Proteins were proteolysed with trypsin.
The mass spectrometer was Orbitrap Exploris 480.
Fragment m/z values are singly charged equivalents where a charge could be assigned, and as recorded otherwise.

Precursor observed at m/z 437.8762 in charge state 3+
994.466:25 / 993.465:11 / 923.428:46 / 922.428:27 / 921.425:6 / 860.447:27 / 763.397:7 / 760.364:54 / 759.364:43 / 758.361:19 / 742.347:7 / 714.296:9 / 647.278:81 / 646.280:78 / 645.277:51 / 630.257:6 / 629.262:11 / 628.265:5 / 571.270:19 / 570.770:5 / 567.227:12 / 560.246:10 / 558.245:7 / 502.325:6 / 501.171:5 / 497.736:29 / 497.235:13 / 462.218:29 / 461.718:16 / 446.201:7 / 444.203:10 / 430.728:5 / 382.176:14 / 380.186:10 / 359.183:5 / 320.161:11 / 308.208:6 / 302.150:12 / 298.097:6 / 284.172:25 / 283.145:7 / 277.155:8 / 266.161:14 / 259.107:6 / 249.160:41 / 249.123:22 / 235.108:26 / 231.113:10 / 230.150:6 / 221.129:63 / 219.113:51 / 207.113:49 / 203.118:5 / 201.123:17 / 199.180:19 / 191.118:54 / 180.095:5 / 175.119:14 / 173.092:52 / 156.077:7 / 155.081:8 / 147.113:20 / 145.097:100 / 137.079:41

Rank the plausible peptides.
ATFAYISNC[Carbamidomethyl]HK (99%)

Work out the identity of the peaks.
  145.097 a2
  147.113 y1
  155.081 b2-H2O
  173.092 b2
  266.161 y2-H2O
  284.172 y2
  302.150 b3-H2O
  320.161 b3
  382.176 FAY internal
  444.203 y3
  558.245 y4
  645.277 y5
  758.361 y6
  921.425 y7